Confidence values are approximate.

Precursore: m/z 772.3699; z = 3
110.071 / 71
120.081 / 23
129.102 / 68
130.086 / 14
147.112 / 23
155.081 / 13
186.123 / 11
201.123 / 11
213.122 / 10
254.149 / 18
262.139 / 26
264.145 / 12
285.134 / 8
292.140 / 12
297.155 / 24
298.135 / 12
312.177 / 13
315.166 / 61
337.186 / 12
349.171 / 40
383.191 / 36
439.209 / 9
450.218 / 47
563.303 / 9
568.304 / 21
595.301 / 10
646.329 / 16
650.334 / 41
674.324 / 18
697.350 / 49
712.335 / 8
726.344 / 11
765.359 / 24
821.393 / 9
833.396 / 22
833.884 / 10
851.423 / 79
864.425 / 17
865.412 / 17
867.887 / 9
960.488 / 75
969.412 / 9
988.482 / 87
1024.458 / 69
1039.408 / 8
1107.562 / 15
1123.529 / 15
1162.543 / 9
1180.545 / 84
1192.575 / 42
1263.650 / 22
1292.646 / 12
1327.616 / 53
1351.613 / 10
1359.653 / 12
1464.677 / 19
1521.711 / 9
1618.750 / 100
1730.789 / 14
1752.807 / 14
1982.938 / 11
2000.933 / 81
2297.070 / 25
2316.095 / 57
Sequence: KGEPGVEPGHFGVC(cam)VDSLTSDK
How sure: very strong, 99%
PTMs: carbamidomethylation on C14
Chemical formula: C99H155N27O35S
Mass error: -0.9 ppm
Explained intensity: 83%
Cleavages seen: 18 of 21
Precursor neutral mass: 2314.088 Da
Stretches of unproven order: K1-G2, P4-V6
Ions assigned:
147.112	y1
262.139	y2
349.171	y3
450.218	y4
563.303	y5
650.334	y6
765.359	y7
864.425	y8
1024.458	y9
1123.529	y10
1180.545	y11
1327.616	y12
1464.677	y13
1521.711	y14
1618.750	y15
2000.933	y19
186.123	b2
315.166	b3
568.304	b6
697.350	b7
851.423	b9
988.482	b10
1192.575	b12
646.329	b13²⁺
726.344	b14²⁺
1752.807	b17
129.102	y1-H2O
130.086	y1-NH3
1162.543	y11-H2O
1982.938	y19-H2O
297.155	b3-H2O
298.135	b3-NH3
867.887	b17-H2O²⁺
960.488	a10
155.081	PG internal
201.123	SL internal
254.149	PGV internal
285.134	HF internal
292.140	PGH internal
383.191	EPGV internal
439.209	PGHF internal
595.301	PGHFGV internal
110.071	imm H
120.081	imm F

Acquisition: Proteins were subjected to digestion with trypsin. Spectra from Orbitrap Fusion Lumos.